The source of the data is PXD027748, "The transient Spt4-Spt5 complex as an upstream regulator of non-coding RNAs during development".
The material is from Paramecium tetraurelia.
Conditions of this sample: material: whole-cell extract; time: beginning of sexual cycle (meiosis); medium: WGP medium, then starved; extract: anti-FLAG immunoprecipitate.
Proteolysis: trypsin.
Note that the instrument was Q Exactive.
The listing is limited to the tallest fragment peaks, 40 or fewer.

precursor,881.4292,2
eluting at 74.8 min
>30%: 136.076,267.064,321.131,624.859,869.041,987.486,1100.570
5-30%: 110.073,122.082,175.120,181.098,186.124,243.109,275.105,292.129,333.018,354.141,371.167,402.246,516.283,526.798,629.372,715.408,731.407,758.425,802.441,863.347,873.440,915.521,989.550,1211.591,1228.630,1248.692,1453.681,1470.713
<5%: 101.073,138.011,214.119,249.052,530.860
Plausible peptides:
* YQNQQLNDELNNLR (prob. 99%)
PTMs: none
Formula: C73H116N24O27
Matched intensity: 37%
Protein match: Uncharacterized protein (GSPATT00010783001, A0CUZ8)
Taxon: Paramecium tetraurelia
Neutral mass: 1760.844 Da
Order not shown by the fragments: Y1-Q2, N3-Q4, N12-L13
Peak annotations: 136.076 imm. Y; 175.120 y1+; 275.105 b2-NH3+; 292.129 b2+; 371.167 internal QNQ; 402.246 y3+; 516.283 y4+; 629.372 y5+; 758.425 y6+; 873.440 y7+; 987.486 y8+; 1100.570 y9+; 1211.591 y10-NH3+; 1228.630 y10+; 1470.713 y12+